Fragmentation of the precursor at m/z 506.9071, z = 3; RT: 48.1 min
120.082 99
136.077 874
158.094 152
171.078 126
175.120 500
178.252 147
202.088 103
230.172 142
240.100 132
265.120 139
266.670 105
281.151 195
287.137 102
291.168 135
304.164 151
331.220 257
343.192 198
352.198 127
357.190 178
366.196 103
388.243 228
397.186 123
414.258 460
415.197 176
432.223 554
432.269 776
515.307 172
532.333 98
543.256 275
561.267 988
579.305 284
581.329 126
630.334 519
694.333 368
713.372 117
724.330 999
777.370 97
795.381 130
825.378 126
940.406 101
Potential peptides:
1) [TMT6plex]-TTM[Oxidation]DTYEQER | confident
Mass error: +8.1 ppm
Matched intensity: 78%
Cleavages seen: 9 of 9
Neutral mass: 1517.699 Da
Order taken from the database: none
Identified fragments:
120.082 99 ?
136.077 874 immonium Y
158.094 152 y1-17
171.078 126 ?
175.120 500 y1
178.252 147 ?
202.088 103 ?
230.172 142 tag ion
240.100 132 ?
265.120 139 internal-TY
266.670 105 ?
281.151 195 ?
287.137 102 y2-17
291.168 135 ?
304.164 151 y2
331.220 257 b1
343.192 198 ?
352.198 127 ?
357.190 178 ?
366.196 103 ?
388.243 228 ?
397.186 123 ?
414.258 460 b2-18
415.197 176 y3-17
432.223 554 y3
432.269 776 b2
515.307 172 b3-64
532.333 98 ?
543.256 275 y4-18
561.267 988 y4
579.305 284 b3
581.329 126 ?
630.334 519 b4-64
694.333 368 b4
713.372 117 ?
724.330 999 y5
777.370 97 b5-18
795.381 130 b5
825.378 126 y6
940.406 101 y7

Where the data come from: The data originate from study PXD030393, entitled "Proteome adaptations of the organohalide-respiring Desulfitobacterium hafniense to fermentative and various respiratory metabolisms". Source organism: Desulfitobacterium hafniense DCB-2. Sample conditions: strain: DCB-2; material: cells; extract: OFF-Gel peptide fraction; fraction: 01. The proteins had been digested by trypsin. Fragmentation by HCD; spectra measured on Orbitrap Fusion Lumos.